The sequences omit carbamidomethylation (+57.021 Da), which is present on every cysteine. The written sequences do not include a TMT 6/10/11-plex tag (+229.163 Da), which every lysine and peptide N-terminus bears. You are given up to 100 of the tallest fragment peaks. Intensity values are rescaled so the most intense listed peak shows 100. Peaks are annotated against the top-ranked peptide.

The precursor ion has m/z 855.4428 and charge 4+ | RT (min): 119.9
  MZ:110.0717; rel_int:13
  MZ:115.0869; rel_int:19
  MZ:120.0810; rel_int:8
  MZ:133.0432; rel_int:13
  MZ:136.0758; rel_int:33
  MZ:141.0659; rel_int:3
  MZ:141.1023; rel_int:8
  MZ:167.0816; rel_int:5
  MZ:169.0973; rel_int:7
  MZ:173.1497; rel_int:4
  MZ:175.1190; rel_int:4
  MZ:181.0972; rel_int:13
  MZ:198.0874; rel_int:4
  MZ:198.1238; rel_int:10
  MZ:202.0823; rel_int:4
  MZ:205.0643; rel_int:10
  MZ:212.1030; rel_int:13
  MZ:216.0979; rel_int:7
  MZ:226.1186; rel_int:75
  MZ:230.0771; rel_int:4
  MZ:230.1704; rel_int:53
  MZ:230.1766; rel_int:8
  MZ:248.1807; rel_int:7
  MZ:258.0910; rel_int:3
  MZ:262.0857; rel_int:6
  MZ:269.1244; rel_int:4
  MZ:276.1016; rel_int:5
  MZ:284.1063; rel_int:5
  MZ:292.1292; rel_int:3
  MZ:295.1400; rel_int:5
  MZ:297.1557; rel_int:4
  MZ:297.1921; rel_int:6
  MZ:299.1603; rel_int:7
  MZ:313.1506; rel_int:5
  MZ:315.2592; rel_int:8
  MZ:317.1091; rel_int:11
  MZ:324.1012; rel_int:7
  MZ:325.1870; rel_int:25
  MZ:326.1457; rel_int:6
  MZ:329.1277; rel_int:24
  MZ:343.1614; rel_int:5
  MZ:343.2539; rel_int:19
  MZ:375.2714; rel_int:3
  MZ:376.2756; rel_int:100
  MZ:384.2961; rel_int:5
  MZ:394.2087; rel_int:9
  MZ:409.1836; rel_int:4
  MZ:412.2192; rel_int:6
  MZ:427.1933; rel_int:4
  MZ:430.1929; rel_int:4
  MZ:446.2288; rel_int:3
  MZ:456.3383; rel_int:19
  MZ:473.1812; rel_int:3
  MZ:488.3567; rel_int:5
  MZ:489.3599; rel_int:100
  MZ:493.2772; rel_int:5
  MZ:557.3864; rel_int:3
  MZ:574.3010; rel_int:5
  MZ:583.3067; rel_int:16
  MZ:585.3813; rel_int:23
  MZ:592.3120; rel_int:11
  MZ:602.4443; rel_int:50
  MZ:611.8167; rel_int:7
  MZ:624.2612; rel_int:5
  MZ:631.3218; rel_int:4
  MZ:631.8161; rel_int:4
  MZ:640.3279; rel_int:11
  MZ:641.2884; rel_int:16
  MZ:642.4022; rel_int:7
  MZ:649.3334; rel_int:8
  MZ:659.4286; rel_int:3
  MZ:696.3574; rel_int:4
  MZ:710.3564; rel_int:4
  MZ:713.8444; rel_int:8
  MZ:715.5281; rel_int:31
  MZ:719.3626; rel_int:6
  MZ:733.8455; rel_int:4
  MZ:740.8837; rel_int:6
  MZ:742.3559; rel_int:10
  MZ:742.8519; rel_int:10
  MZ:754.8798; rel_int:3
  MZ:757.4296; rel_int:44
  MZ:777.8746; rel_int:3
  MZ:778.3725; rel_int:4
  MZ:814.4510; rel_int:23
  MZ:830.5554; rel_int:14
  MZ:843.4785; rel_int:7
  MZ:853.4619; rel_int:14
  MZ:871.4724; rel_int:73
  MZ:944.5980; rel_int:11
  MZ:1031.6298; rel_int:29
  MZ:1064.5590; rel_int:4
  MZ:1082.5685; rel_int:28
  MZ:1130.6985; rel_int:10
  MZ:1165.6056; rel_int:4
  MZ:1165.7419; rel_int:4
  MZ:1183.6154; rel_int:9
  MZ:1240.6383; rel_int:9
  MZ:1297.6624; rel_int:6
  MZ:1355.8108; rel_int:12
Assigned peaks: 376.2756 -> y1+, 489.3599 -> y2+, 602.4443 -> y3+, 715.5281 -> y4+, 830.5554 -> y5+, 944.5980 -> y6+, 1031.6298 -> y7+, 1130.6985 -> y8+, 1355.8108 -> y10+, 343.2539 -> b1+, 456.3383 -> b2+, 585.3813 -> b3+, 642.4022 -> b4+, 757.4296 -> b5+, 814.4510 -> b6+, 871.4724 -> b7+, 1082.5685 -> b9+, 1183.6154 -> b10+, 1240.6383 -> b11+, 1297.6624 -> b12+, 853.4619 -> b7-H2O+, 1064.5590 -> b9-H2O+, 1165.6056 -> b10-H2O+, 315.2592 -> a1+, 557.3864 -> a3+, 843.4785 -> a7+, 141.1023 -> internal PA-CO, 169.0973 -> internal PA, 198.0874 -> internal NT-H2O, 198.1238 -> internal PQ-CO, 202.0823 -> internal SN, 205.0643 -> internal GM[Oxidation], 212.1030 -> internal PN, 216.0979 -> internal NT, 226.1186 -> internal PQ, 230.0771 -> internal ND, 258.0910 -> internal CP, 262.0857 -> internal GGM[Oxidation], 269.1244 -> internal GPN, 276.1016 -> internal M[Oxidation]GA, 292.1292 -> internal GAY, 295.1400 -> internal PNT-H2O, 297.1557 -> internal APQ, 313.1506 -> internal PNT, 317.1091 -> internal SND, 324.1012 -> internal YC, 325.1870 -> internal PQV, 326.1457 -> internal GGPN, 329.1277 -> internal CPA, 343.1614 -> internal NDL, 394.2087 -> internal PAPQ, 412.2192 -> internal PQVS, 427.1933 -> internal PNTGG, 430.1929 -> internal SNDL, 493.2772 -> internal PAPQV, 641.2884 -> internal PQVSND, 133.0432 -> imm. C(cam), 136.0758 -> imm. Y, 230.1704 -> tag ion
Proposed sequence: LLEGDGGPNTGGM[Oxidation]GAYCPAPQVSNDLLLK (prob. 99%)
Mods: oxidation on M13
Molecular formula: C142[13C]8H242N36[15N]2O48S2
Intensity explained: 80%
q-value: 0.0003
From protein: Trifunctional purine biosynthetic protein adenosine-3 (GART, P22102)
Taxon: Homo sapiens
Neutral mass: 3417.742 Da
Order taken from the database: P8-N9, M13-A19, P20-Q21

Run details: Taxon: Homo sapiens. Sample details: run type: fraction series; material: cells; fraction: 5. The protease here was trypsin. The fragmentation method was HCD, and the measurements were made on Q Exactive HF.